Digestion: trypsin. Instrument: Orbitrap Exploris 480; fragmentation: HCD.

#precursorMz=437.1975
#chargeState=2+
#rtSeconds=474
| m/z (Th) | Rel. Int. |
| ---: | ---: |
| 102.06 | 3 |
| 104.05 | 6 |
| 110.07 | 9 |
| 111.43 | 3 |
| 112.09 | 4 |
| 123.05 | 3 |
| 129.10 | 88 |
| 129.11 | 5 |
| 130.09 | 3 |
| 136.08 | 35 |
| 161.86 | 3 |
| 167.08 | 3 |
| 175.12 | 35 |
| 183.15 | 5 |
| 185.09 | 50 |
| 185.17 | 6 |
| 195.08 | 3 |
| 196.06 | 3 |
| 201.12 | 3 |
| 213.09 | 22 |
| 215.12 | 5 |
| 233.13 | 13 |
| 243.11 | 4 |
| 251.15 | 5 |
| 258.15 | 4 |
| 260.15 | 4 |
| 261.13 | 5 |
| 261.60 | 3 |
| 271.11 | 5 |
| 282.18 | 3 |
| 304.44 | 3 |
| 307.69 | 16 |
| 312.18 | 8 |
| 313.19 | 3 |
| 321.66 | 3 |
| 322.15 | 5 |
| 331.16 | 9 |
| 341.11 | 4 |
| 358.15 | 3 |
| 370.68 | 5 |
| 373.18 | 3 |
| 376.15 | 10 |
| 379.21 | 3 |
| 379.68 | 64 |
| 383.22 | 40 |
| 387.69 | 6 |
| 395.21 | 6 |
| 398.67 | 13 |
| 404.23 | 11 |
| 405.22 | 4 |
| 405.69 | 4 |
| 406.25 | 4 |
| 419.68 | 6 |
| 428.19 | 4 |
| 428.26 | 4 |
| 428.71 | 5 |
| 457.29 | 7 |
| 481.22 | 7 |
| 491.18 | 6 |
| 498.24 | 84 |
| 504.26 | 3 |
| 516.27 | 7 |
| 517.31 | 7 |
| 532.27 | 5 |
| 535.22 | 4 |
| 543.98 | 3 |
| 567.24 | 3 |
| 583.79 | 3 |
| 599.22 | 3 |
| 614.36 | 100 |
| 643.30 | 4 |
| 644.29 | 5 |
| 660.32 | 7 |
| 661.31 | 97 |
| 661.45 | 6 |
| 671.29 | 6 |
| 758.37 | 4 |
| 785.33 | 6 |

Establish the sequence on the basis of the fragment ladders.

The precursor is at m/z 437.1975, its charge is 2+, and its neutral mass is 872.380 Da.

From a start of water plus a proton (19.018), the y ions read from the C-terminal end:
y1 175.12: +156.10 = R
y2 312.18: +137.06 = H
y3 383.22: +71.04 = A
y4 498.24: +115.02 = D
y5 661.31: +163.07 = Y
From the final y ion to the full peptide (MH+): 212.08 = a gap, perhaps D + P

From a start of one proton (1.007), the b ions read from the N-terminal end:
b2 213.09: +212.08 = a gap, perhaps D + P
b3 376.15: +163.06 = Y
b4 491.18: +115.03 = D
MH+ - H2O - last b ion: 364.20 = residues not identified by this step

So far the sequence reads (212.08 Da)YDAHR, with masses in place of the unread parts.

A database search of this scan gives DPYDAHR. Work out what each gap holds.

212.08 Da is DP, whose residues add up to 212.080.
Calculated mass 872.378 Da; observed 872.380 Da.

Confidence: 0.99
Labelled peaks:
175.12	y1
312.18	y2
383.22	y3
498.24	y4
661.31	y5
331.16	y5++
379.68	y6++
213.09	b2
376.15	b3
491.18	b4
481.22	y4-NH3
643.30	y5-H2O
644.29	y5-NH3
322.15	y5-H2O++
370.68	y6-H2O++
195.08	b2-H2O
358.15	b3-H2O
185.09	a2
428.19	parent-H2O++
233.13	internal-PY-CO
261.13	internal-PY
110.07	Imm-H
112.09	Imm-R-NH3
129.11	Imm-R
136.08	Imm-Y